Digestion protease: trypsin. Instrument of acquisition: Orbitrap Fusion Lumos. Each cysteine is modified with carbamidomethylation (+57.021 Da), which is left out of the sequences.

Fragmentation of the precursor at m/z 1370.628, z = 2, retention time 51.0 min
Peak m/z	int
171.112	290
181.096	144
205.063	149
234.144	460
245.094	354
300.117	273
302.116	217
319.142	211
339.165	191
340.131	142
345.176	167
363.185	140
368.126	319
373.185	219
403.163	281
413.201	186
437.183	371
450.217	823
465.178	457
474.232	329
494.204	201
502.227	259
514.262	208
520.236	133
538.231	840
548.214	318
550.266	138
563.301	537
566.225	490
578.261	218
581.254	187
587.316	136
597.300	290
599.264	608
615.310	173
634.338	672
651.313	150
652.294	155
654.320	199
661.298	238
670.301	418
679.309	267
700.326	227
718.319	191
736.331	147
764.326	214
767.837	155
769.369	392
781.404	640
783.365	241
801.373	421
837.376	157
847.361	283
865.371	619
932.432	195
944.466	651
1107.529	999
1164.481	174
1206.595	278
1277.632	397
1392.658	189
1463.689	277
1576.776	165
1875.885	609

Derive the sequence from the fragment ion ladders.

Neutral mass 2739.241 Da (precursor m/z 1370.628, 2+).

From the C-terminus, the y series, with water plus one proton (19.018) as its origin:
y2 234.144: +215.126 = a gap that could be K + S
y3 363.185: +129.041 = E
y4 450.217: +87.032 = S
y5 563.301: +113.084 = L/I
y6 634.338: +71.037 = A
y7 781.404: +147.066 = F
y8 944.466: +163.062 = Y
y9 1107.529: +163.063 = Y
y10 1206.595: +99.066 = V
y11 1277.632: +71.037 = A
y12 1392.658: +115.026 = D
y13 1463.689: +71.031 = A
y14 1576.776: +113.087 = L/I
y? 1875.885: +299.109 = an unread stretch
Intact peptide (MH+) less the final y ion: 864.36 = an unread stretch

b series read N-terminus first; origin at a proton (1.007):
b? 403.163: +402.156 = an unread stretch
b? 566.225: +163.062 = Y
b? 679.309: +113.084 = L/I
b? 736.331: +57.022 = G
b? 865.371: +129.040 = E
b? 1164.481: +299.110 = an unread stretch

So far the sequence reads [402.156]YLGE[299.110]LADAVYYFALSE[215.126], with masses in place of the unread parts. L = Leu or Ile.

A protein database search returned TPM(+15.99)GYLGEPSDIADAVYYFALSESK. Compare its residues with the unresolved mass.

402.156 Da is TPM(+15.99)G, whose residues add up to 402.157.
299.110 Da is PSD, whose residues add up to 299.112.
215.126 Da is SK, whose residues add up to 215.127.
The whole peptide comes to 2739.263 Da, against 2739.241 measured.

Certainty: confident, 99%
Labelled peaks: 234.144: y2 +SK, 363.185: y3 +E, 450.217: y4 +S, 563.301: y5 +L, 634.338: y6 +A, 781.404: y7 +F, 944.466: y8 +Y, 1107.529: y9 +Y, 1206.595: y10 +V, 1277.632: y11 +A, 1392.658: y12 +D, 1463.689: y13 +A, 1576.776: y14 +I, 1875.885: y17 +PSD, 403.163: b4, 566.225: b5 +Y, 679.309: b6 +L, 736.331: b7 +G, 865.371: b8 +E, 1164.481: b11 +PSD, 345.176: y3-H2O, 181.096: b2-H2O, 339.165: b4-CH4SO, 502.227: b5-CH4SO, 548.214: b5-H2O, 615.310: b6-CH4SO, 661.298: b6-H2O, 718.319: b7-H2O, 801.373: b8-CH4SO, 847.361: b8-H2O, 171.112: a2, 538.231: a5, 651.313: a6, 837.376: a8, 205.063: int M(+15.99)G, 245.094: int PM(+15.99), 300.117: int PSD, 302.116: int PM(+15.99)G, 368.126: int M(+15.99)GY, 413.201: int PSDI, 465.178: int PM(+15.99)GY, 578.261: int PM(+15.99)GYL, 599.264: int PSDIAD